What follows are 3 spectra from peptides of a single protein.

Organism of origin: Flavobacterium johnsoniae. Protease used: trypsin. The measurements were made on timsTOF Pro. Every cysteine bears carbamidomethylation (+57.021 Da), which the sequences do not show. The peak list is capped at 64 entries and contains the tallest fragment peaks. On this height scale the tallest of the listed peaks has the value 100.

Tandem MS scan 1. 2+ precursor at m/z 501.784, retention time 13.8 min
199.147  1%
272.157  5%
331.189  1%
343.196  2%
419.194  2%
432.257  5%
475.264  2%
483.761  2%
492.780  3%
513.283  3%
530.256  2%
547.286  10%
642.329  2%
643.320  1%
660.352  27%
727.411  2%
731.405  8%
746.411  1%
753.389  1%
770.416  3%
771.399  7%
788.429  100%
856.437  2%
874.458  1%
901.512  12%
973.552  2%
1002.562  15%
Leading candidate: TLGAIDREK
Match probability: 0.99
Fragment matches:
199.147  1% <?>
272.157  5% <b_3>
331.189  1% <?>
343.196  2% <b_4>
419.194  2% <?>
432.257  5% <y_3>
475.264  2% <?>
483.761  2% <?>
492.780  3% <parent-H2O^2>
513.283  3% <?>
530.256  2% <y_4-NH3>
547.286  10% <y_4>
642.329  2% <?>
643.320  1% <?>
660.352  27% <?>
727.411  2% <b_7>
731.405  8% <y_6>
746.411  1% <?>
753.389  1% <?>
770.416  3% <y_7-H2O>
771.399  7% <y_7-NH3>
788.429  100% <y_7>
856.437  2% <?>
874.458  1% <?>
901.512  12% <y_8>
973.552  2% <?>
1002.562  15% <parent>

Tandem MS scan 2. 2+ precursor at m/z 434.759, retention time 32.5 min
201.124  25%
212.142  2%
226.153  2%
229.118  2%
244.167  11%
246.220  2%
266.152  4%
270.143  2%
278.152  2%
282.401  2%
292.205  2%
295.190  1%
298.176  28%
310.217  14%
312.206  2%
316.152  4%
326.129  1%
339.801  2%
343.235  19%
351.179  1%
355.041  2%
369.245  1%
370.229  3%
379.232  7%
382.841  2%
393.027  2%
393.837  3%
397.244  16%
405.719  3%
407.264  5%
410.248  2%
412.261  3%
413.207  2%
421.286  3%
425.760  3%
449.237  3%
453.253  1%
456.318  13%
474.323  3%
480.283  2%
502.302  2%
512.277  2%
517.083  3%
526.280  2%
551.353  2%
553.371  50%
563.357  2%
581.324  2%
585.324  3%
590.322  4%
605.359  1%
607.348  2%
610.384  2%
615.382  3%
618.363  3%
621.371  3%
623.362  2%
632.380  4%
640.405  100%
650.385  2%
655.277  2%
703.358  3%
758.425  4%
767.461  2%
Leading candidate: DLSPLVPK
Match probability: 0.99
Fragment matches:
201.124  25% <a_2>
212.142  2% <?>
226.153  2% <?>
229.118  2% <b_2>
244.167  11% <y_2>
246.220  2% <?>
266.152  4% <?>
270.143  2% <?>
278.152  2% <?>
282.401  2% <?>
292.205  2% <?>
295.190  1% <?>
298.176  28% <int. LSP>
310.217  14% <?>
312.206  2% <?>
316.152  4% <b_3>
326.129  1% <?>
339.801  2% <?>
343.235  19% <y_3>
351.179  1% <?>
355.041  2% <?>
369.245  1% <?>
370.229  3% <?>
379.232  7% <?>
382.841  2% <?>
393.027  2% <?>
393.837  3% <?>
397.244  16% <int. SPLV>
405.719  3% <?>
407.264  5% <int. PLVP>
410.248  2% <?>
412.261  3% <?>
413.207  2% <b_4>
421.286  3% <?>
425.760  3% <parent-H2O^2>
449.237  3% <?>
453.253  1% <?>
456.318  13% <y_4>
474.323  3% <?>
480.283  2% <?>
502.302  2% <?>
512.277  2% <?>
517.083  3% <?>
526.280  2% <b_5>
551.353  2% <?>
553.371  50% <y_5>
563.357  2% <?>
581.324  2% <?>
585.324  3% <?>
590.322  4% <?>
605.359  1% <?>
607.348  2% <b_6-H2O>
610.384  2% <?>
615.382  3% <?>
618.363  3% <?>
621.371  3% <?>
623.362  2% <?>
632.380  4% <?>
640.405  100% <y_6>
650.385  2% <?>
655.277  2% <?>
703.358  3% <?>
758.425  4% <?>
767.461  2% <?>

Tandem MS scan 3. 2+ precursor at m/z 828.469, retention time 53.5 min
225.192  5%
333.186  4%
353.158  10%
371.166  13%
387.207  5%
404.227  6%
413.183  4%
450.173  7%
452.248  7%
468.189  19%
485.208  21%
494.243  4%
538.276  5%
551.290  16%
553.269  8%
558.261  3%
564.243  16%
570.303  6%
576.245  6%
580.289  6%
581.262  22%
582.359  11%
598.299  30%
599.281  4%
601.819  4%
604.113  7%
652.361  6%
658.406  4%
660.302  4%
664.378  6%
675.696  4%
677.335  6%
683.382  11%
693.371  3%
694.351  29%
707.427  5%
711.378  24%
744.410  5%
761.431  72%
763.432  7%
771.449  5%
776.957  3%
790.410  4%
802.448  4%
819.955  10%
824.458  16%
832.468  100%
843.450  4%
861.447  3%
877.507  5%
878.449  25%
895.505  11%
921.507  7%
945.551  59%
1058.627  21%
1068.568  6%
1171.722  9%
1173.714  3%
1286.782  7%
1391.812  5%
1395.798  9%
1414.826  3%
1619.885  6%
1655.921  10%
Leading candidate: NQQNLLLAPLFAASR
Match probability: 0.99
Fragment matches:
225.192  5% <?>
333.186  4% <y_3>
353.158  10% <b_3-H2O>
371.166  13% <b_3>
387.207  5% <?>
404.227  6% <y_4>
413.183  4% <?>
450.173  7% <?>
452.248  7% <?>
468.189  19% <b_4-NH3>
485.208  21% <b_4>
494.243  4% <?>
538.276  5% <?>
551.290  16% <y_5>
553.269  8% <?>
558.261  3% <?>
564.243  16% <?>
570.303  6% <a_5>
576.245  6% <?>
580.289  6% <b_5-H2O>
581.262  22% <b_5-NH3>
582.359  11% <?>
598.299  30% <b_5>
599.281  4% <?>
601.819  4% <?>
604.113  7% <?>
652.361  6% <?>
658.406  4% <?>
660.302  4% <?>
664.378  6% <y_6>
675.696  4% <?>
677.335  6% <?>
683.382  11% <a_6>
693.371  3% <b_6-H2O>
694.351  29% <b_6-NH3>
707.427  5% <y_13^2>
711.378  24% <b_6>
744.410  5% <y_7-NH3>
761.431  72% <y_7>
763.432  7% <?>
771.449  5% <y_14^2>
776.957  3% <?>
790.410  4% <?>
802.448  4% <?>
819.955  10% <parent-NH3^2>
824.458  16% <b_7>
832.468  100% <y_8>
843.450  4% <?>
861.447  3% <?>
877.507  5% <?>
878.449  25% <?>
895.505  11% <b_8>
921.507  7% <?>
945.551  59% <y_9>
1058.627  21% <y_10>
1068.568  6% <?>
1171.722  9% <y_11>
1173.714  3% <?>
1286.782  7% <?>
1391.812  5% <?>
1395.798  9% <y_13-H2O>
1414.826  3% <?>
1619.885  6% <?>
1655.921  10% <parent>

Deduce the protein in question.
Acetyl-CoA C-acetyltransferase (SAMN05444388_104264, A0A1M5MQS3).

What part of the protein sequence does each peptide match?
DLSPLVPK (162-169), NQQNLLLAPLFAASR (303-317), TLGAIDREK (363-371).

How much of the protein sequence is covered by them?
32 of the 426 residues, or 8%.